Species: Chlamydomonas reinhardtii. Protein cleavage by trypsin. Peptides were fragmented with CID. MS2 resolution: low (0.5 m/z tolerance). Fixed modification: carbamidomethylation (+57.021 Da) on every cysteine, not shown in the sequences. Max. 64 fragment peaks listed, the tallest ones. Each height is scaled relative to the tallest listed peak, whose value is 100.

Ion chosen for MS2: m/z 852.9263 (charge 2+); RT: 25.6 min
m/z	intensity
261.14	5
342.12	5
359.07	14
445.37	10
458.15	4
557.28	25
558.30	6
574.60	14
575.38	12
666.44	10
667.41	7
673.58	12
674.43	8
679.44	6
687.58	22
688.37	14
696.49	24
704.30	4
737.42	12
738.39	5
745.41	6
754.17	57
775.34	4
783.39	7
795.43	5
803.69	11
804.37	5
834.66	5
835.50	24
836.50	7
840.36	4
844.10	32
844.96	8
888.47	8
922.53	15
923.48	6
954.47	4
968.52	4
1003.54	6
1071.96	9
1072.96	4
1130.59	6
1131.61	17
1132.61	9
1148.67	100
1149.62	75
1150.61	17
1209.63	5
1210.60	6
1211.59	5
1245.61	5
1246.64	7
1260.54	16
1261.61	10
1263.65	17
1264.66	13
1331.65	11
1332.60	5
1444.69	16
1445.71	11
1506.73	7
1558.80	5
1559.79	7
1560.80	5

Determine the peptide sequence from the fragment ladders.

The precursor m/z of 852.9263 at charge 2+ translates to a neutral mass of 1703.838 Da.

Take water plus a proton (19.018) as the start and read the y series from the C-terminus:
y2 261.14: +242.12 = a gap consistent with E + L/I, or K/Q + N
y4 445.37: +184.23 = a gap consistent with A + L/I, or P + S
y6 737.42: +292.05 = a gap consistent with E + Y
y8 922.53: +185.11 = a gap consistent with A + N, or G + K/Q
y10 1148.67: +226.14 = a gap consistent with E + P, or L/I + L/I
y11 1263.65: +114.98 = D
y13 1506.73: +243.08 = a gap consistent with D + K/Q, or E + N, or G + W, or R + S
Difference between MH+ and the last y ion: 198.12 = a gap consistent with P + T, or V + V

b ions, from the N-terminus, starting at a proton (1.007):
b(n) 557.28: +556.27 = unidentified residues
b(n) 783.39: +226.11 = a gap consistent with E + P, or L/I + L/I
b(n) 840.36: +56.97 = G
b(n) 968.52: +128.16 = K/Q
b(n) 1131.61: +163.09 = Y
b(n) 1260.54: +128.93 = E
b(n) 1331.65: +71.11 = A
b(n) 1444.69: +113.04 = L/I
b(n) 1558.80: +114.11 = N
Step from the final b ion to the whole peptide (MH+ - H2O): 128.03 = K/Q

The steps fix (198.12 Da)(243.08 Da)D(226.11 Da)G(K/Q)YEALN(K/Q), where a mass stands for residues that they leave open. Each L may be isoleucine.

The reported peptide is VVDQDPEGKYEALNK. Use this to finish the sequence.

VV accounts for the 198.12 gap (calc. 198.137).
DQ accounts for the 243.08 gap (calc. 243.086).
PE accounts for the 226.11 gap (calc. 226.095).
Peptide mass: 1703.837 Da (calculated).

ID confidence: confident, 99%
Labelled peaks:
ion	m/z
y10	1148.67
y10 M+1	1149.62
y13^2	754.17
p-H2O^2	844.10
b5	557.28
y12^2	696.49
y12-H2O^2	687.58
b10	1131.61
y11	1263.65
b13	1444.69
b11	1260.54
y8	922.53
y11 M+1	1264.66
y6	737.42
b13 M+1	1445.71
y14^2	803.69
b12	1331.65
b12^2	666.44
b11 M+1	1261.61
y4	445.37
b10 M+1	1132.61
b7	783.39
y13	1506.73
y11-NH3	1246.64
y10-H2O	1130.59
y8 M+1	923.48
b5 M+1	558.30
b14	1558.80
y6 M+1	738.39
y11-H2O	1245.61
b12 M+1	1332.60
y2	261.14
b9	968.52
b8	840.36